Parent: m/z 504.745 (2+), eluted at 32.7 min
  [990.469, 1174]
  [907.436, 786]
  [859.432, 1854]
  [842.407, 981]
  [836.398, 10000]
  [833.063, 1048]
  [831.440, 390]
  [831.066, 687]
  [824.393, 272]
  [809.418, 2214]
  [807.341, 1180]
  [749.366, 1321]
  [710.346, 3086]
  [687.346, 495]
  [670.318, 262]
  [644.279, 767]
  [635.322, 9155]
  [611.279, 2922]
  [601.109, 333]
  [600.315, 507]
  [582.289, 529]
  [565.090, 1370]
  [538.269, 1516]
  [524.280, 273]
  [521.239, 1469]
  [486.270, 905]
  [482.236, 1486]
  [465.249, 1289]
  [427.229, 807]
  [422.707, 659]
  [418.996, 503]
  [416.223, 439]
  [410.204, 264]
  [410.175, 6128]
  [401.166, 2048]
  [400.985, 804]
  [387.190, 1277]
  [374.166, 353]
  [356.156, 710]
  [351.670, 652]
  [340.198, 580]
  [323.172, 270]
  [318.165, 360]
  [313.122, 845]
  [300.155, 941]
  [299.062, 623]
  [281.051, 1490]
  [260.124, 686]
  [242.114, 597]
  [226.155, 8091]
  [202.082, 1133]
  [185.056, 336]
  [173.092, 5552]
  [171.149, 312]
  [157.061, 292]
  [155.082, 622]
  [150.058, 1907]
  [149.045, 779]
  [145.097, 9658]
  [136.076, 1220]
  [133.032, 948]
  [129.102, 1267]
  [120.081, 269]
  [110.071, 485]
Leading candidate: TASNPKPYM
Posterior probability: 99%
Mods: none; Molecular formula: C44H69N11O14S; Intensity explained: 67%; Backbone bonds with an ion: 8 of 8; From protein: DmX-like protein 2 (DMXL2, Q8TDJ6); Protein's organism: Homo sapiens; Precursor neutral mass: 1007.475 Da
Matched peaks:
| m/z | ion |
|---|---|
| 136.076 | Y immonium |
| 145.097 | a2 |
| 150.058 | y1 |
| 155.082 | b2-H2O |
| 173.092 | b2 |
| 202.082 | SN internal |
| 226.155 | PK internal |
| 242.114 | b3-H2O |
| 260.124 | b3 |
| 313.122 | y2 |
| 318.165 | y5++ |
| 340.198 | NPK internal |
| 356.156 | b4-H2O |
| 374.166 | b4 |
| 410.175 | y3 |
| 427.229 | SNPK internal |
| 486.270 | PKPY internal |
| 521.239 | y4-NH3 |
| 538.269 | y4 |
| 582.289 | b6-NH3 |
| 635.322 | y5 |
| 749.366 | y6 |
| 831.440 | a8 |
| 836.398 | y7 |
| 842.407 | b8-NH3 |
| 859.432 | b8 |
| 907.436 | y8 |
Probable second peptide in the scan: AEVVEGSRY (2+), giving b3 300.155, y4 482.236, y5 611.279, y6 710.346, y7 809.418

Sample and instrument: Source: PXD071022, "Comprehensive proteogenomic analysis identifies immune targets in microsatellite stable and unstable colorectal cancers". Species of origin: Homo sapiens. Experimental condition: material: primary tumor tissue (colon); clinical group: colorectal signet ring cell carcinoma; extract: HLA class I peptides (W6/32 immunoprecipitation). Protease digestion: not performed. Instrument used: Orbitrap Ascend.